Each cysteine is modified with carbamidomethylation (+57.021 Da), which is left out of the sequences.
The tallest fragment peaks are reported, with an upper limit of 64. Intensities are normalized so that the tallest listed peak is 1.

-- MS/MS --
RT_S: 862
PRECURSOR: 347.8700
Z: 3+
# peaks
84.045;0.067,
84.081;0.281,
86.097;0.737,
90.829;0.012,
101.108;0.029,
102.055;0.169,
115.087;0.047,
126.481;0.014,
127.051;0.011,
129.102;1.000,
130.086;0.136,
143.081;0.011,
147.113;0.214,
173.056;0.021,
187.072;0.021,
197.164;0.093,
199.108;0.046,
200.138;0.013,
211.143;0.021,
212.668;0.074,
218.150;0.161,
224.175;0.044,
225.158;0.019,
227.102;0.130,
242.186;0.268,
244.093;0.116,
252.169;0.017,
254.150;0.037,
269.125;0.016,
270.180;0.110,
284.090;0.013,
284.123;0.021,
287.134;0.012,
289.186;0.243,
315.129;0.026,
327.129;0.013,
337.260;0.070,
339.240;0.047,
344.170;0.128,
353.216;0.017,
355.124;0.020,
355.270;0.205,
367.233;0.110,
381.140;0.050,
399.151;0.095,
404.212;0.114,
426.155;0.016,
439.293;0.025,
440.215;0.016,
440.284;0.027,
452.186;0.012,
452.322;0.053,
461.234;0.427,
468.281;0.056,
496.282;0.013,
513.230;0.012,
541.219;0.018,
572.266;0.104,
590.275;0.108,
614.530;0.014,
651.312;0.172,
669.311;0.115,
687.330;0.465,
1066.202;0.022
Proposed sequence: LKIPEGDAAK
Assignment confidence: secure
Modified residues: none; Calculated monoisotopic mass: 1040.5866 Da; Mass error: +1.5 ppm; Explained intensity: 84%; Cleavages seen: 8 of 9; From protein: Ubiquitin carboxyl-terminal hydrolase (SMACR_06800, A0A8S8ZPZ3); Location: 213-222; Precursor neutral mass: 1040.588 Da; Order not shown by the fragments: L1-K2
Fragment assignments: 129.102: y1-18, 86.097: immonium L/I, 687.330: y7, 461.234: y5, 84.081: immonium K-17, 242.186: b2, 289.186: y3, 147.113: y1, 355.270: b3, 102.055: immonium E, 218.150: y2, 130.086: y1-17, 227.102: int PE, 344.170: y7^2+, 244.093: int GDA, 404.212: y4, 590.275: y6, 572.266: y6-18, 399.151: int PEGD, 337.260: b3-18, 84.045: immonium E-18, 468.281: int KIPE, 452.322: b4, 115.087: int AA-28, 339.240: int KIP, 199.108: int PE-28, 224.175: b2-18, 101.108: immonium K, 315.129: int GDAA, 284.123: int PEG, 187.072: int EG, 173.056: int GD, 211.143: int IP, 225.158: b2-17, 200.138: y2-18, 143.081: int AA

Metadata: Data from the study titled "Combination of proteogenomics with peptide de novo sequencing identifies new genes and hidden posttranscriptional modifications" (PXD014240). Sample source (organism): Sordaria macrospora. Experimental condition: strain: R19027 (wild type); genotype: wild type; genome: PRJNA391581; material: mycelium; time: 7 days; medium: BMM liquid medium; method: trypsin digestion, pH 8. Proteins were cut into peptides with trypsin.